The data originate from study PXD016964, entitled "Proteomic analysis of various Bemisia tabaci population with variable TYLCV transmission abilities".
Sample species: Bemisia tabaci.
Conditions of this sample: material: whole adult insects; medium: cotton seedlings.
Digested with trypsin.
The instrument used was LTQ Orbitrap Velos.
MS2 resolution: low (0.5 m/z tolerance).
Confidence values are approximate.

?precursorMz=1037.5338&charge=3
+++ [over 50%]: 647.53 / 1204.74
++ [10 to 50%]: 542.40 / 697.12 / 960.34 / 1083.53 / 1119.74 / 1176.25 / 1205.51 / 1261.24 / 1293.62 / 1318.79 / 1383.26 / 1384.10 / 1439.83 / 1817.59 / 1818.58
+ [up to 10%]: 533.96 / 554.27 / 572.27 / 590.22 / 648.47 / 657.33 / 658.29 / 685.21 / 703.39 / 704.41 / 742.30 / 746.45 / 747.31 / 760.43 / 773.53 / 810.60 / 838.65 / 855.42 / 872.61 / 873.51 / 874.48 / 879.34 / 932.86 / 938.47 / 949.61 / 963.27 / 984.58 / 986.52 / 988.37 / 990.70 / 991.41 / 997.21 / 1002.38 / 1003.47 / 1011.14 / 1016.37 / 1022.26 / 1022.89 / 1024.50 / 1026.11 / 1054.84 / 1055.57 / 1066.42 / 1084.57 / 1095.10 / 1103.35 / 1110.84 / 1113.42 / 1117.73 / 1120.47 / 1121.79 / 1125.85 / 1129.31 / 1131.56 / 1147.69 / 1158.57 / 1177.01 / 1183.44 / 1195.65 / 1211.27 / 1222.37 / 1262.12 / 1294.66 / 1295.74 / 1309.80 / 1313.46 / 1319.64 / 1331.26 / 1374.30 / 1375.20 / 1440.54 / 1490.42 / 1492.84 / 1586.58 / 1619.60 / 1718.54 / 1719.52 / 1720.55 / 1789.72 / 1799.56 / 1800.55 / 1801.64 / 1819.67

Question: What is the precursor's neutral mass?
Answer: First m/z − 1.00728, then × 3: 3109.580 Da.

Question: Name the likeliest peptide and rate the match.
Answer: TMIEDLGLEEDDEEVVPLPNVNSAILKK
Estimated confidence: almost certain, 99%

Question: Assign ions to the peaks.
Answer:
y10 2+: 542.40
y5-H2O: 554.27
y5: 572.27
b5: 590.22
y12 2+: 647.53
b6-H2O: 685.21
y13 2+: 697.12
b7-H2O: 742.30
y7: 773.53
y8: 872.61
y17 2+: 932.86
y26 3+: 960.34
y9: 986.52
b9: 1002.38
b9 13C: 1003.47
y10: 1083.53
y10 13C: 1084.57
b10-H2O: 1113.42
b20 2+: 1120.47
y21 2+: 1176.25
y22 2+: 1204.74
y23 2+ or b23-H2O 2+: 1261.24
y12: 1293.62
y12 13C: 1294.66
y24 2+: 1318.79
y25 2+: 1383.26
y26 2+: 1439.83
b13: 1490.42
b14: 1619.60
b15: 1718.54
b15 13C: 1719.52
b16: 1817.59
b16 13C: 1818.58

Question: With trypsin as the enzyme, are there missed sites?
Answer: 1; cleavage was missed after K27.